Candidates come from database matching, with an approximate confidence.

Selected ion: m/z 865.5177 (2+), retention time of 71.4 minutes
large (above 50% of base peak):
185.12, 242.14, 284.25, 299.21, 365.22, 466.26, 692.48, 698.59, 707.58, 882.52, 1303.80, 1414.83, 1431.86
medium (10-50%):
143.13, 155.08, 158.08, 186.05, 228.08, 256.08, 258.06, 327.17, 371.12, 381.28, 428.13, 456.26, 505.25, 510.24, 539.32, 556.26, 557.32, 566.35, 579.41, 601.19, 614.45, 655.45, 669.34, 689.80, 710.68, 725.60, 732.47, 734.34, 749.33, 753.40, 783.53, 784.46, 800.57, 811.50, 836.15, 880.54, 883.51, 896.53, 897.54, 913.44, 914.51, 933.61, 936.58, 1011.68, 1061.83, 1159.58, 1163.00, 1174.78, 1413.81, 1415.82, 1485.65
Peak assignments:
y1 +K(+8.01)	155.08
y3 +PI	365.22
y4 +T	466.26
y5 +I	579.41
y6 +I	692.48
y8 +QI	933.61
y9 +Q	1061.83
y10 +L	1174.78
y11 +E	1303.80
y12 +Q	1431.86
b3 +NAL	299.21
b5 +QE	556.26
b6 +L	669.34
a2	158.08
Proposed peptide: NALQELQQIIITPIK(+8.01), 0.99
Chemical formula: C72[13C]6H136N18[15N]2O23; Precursor mass error: -1.2 ppm; Matched intensity: 27%; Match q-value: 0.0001; Species: Homo sapiens; Neutral mass: 1729.021 Da; Order not fixed by the main ion series: N1-L3, Q8-I9, P13-I14

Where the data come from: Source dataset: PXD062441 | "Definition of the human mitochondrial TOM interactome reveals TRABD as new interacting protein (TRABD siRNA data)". Origin (species): Homo sapiens. Experimental condition: strain: HEK293 Flp-In T-REx; material: whole cell lysate; medium: SILAC DMEM high glucose with 10% dialyzed FBS; time: 72 h after siRNA transfection; silac mix: TRABD siRNA versus non-targeting siRNA. Proteins were subjected to digestion with trypsin. Spectra were recorded on Orbitrap Ascend using HCD fragmentation. Low-resolution MS/MS; allow 0.5 m/z on fragment masses.